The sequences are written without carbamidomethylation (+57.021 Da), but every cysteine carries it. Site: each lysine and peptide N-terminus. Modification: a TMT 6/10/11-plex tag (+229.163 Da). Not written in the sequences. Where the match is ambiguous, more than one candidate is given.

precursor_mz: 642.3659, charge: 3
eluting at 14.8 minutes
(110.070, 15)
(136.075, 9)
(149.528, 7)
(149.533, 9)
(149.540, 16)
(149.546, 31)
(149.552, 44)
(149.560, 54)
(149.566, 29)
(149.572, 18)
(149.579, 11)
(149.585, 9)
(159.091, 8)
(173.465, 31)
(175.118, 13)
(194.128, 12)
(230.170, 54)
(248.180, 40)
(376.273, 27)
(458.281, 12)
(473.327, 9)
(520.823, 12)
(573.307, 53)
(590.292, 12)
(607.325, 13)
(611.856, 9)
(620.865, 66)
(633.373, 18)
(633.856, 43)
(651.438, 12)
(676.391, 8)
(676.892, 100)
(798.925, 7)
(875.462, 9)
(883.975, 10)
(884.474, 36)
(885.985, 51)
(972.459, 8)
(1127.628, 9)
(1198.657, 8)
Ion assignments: 376.27 (y1 +K) | 676.89 (y7^2+) | 798.93 (y9^2+ +ED) | 458.28 (b2 +VE) | 573.31 (b3 +D) | 136.08 (imm Y) | 230.17 (whole tag)
Peptide candidates:
1) VEDPKTEYEK (fairly high, 90%)
Modifications: only the fixed ones | Theoretical neutral mass: 1924.0762 Da | Bond coverage: 4 of 9 | Stretches of unproven order: P4-E9

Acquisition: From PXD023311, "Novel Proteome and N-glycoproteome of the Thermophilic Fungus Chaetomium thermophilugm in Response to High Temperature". Sample organism: Thermochaetoides thermophila. Conditions of this sample: strain: CGMCC 3.17990; material: mycelium; medium: CCM medium; time: 3 days growth; temperature: 30, 50 and 55 °C mixed in one TMT set; fraction: 6. The digest was prepared with trypsin. Fragmentation was carried out by HCD, with Q Exactive Plus as the instrument.